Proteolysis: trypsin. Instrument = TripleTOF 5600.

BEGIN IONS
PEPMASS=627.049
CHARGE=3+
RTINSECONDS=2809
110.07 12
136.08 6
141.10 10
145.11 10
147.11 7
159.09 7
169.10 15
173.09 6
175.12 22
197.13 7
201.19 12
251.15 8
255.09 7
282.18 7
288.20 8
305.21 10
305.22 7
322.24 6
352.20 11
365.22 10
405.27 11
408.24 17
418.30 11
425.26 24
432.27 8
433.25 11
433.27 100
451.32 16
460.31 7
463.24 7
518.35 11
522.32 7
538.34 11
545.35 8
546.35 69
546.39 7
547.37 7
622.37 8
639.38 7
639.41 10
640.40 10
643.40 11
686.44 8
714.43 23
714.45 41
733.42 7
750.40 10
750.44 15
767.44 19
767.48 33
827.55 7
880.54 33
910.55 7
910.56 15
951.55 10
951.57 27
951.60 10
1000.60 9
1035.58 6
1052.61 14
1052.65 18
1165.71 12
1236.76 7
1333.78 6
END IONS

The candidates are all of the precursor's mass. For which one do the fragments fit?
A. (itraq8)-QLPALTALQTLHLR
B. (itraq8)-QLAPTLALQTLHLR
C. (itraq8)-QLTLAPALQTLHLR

(itraq8)-QLPALTALQTLHLR, option A.

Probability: 99%
Peaks accounted for: b1+ at 433.27, b2+ at 546.35, b4+ at 714.45, y7+ at 880.54, y8+ at 951.57, y3+ at 425.26, y1+ at 175.12, y6+ at 767.44, y3-NH3+ at 408.24, b6-H2O+ at 910.56, int. PA at 169.10, y9+ at 1052.61, y10+ at 1165.71, imm. H at 110.07, y4+ at 538.34, b3+ at 643.40, a1+ at 405.27, a2+ at 518.35, int. TLH at 352.20, y5+ at 639.41, int. LH at 251.15, y5-NH3+ at 622.37, y11+ at 1236.76, int. TA at 173.09, y9-NH3+ at 1035.58, y12+ at 1333.78